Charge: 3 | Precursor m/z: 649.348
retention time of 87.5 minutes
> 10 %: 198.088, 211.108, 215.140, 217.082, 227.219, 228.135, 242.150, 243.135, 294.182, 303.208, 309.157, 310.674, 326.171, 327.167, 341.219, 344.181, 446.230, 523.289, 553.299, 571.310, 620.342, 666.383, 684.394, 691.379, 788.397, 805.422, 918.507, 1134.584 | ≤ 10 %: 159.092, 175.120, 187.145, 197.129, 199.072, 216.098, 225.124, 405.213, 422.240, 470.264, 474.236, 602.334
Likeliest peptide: VQLETIQSELNAPTQFK (prob. 0.99)
Formula: C86H140N22O29
Theoretical neutral mass: 1945.0157 Da
Matched intensity: 89%
Bonds covered: 13 of 16
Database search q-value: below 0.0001
Protein match: 54 kDa nucleoporin (nup54, A0A8M9PCH0)
Position in protein: 496-512
Measured neutral mass: 1945.022 Da
Identified fragments: int. TI-CO (187.145), int. TI-H2O (197.129), int. QS-H2O (198.088), int. SE-H2O (199.072), b2-NH3 (211.108), int. TI (215.140), int. QS (216.098), int. SE (217.082), int. LE-H2O (225.124), b2 (228.135), int. QL (242.150), int. LE (243.135), y2 (294.182), int. PTQ-H2O (309.157), y5++ (310.674), int. LET-H2O (326.171), int. PTQ (327.167), b3 (341.219), int. LET (344.181), y3-NH3 (405.213), y3 (422.240), b4 (470.264), int. PTQF (474.236), y4 (523.289), b5-H2O (553.299), b5 (571.310), y5-H2O (602.334), y5 (620.342), b6-H2O (666.383), b6 (684.394), y6 (691.379), y7-NH3 (788.397), y7 (805.422), y8 (918.507), y10 (1134.584)

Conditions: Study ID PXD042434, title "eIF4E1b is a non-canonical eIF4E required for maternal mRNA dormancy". Organism: Danio rerio. Protease: trypsin. MS2 fragmentation method: HCD.